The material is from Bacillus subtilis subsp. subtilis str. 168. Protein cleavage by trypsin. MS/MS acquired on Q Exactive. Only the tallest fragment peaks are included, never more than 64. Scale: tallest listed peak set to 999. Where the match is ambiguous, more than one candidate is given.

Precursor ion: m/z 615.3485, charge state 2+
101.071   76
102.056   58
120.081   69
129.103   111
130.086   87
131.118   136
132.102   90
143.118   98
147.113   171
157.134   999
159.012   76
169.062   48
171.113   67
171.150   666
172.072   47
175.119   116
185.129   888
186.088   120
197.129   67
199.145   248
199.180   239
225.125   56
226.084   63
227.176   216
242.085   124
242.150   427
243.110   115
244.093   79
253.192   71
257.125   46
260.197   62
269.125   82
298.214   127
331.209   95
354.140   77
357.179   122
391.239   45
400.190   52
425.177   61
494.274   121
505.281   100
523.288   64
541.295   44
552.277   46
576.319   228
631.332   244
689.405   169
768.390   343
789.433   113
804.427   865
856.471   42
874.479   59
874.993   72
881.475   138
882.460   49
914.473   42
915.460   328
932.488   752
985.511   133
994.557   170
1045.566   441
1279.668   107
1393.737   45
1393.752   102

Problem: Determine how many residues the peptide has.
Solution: 11 residues long.

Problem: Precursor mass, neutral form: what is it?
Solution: 1228.682 Da, the result of (m/z minus 1.00728) times 2.

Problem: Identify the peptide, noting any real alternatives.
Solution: ALIQDIANMLK
Reliability: 99%

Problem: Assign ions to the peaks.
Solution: 101.071 Q immonium, 129.103 y1-H2O, 130.086 y1-NH3, 147.113 y1, 157.134 a2, 185.129 b2, 186.088 int(AN), 199.180 int(LI-CO), 227.176 int(LI), 242.150 int(IQ), 244.093 int(QD), 260.197 y2, 298.214 b3, 357.179 int(IQD), 391.239 y3, 505.281 y4, 523.288 y9++, 541.295 b5, 576.319 y5, 689.405 y6, 804.427 y7, 914.473 y8-H2O, 915.460 y8-NH3, 932.488 y8, 1045.566 y9

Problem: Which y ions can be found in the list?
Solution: y1, y2, y3, y4, y5, y6, y7, y8 and y9.

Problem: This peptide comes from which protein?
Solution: Uncharacterized protein YlbA (ylbA, O34743), residues 106 to 116.

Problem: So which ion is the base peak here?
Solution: The signal at m/z 157.134 corresponds to a2, namely the first 2 residues (AL), charge 1+, minus CO.

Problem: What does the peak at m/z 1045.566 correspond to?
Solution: The ion observed at m/z 1045.566 is y9. It represents the last 9 residues (IQDIANMLK), charge 1+.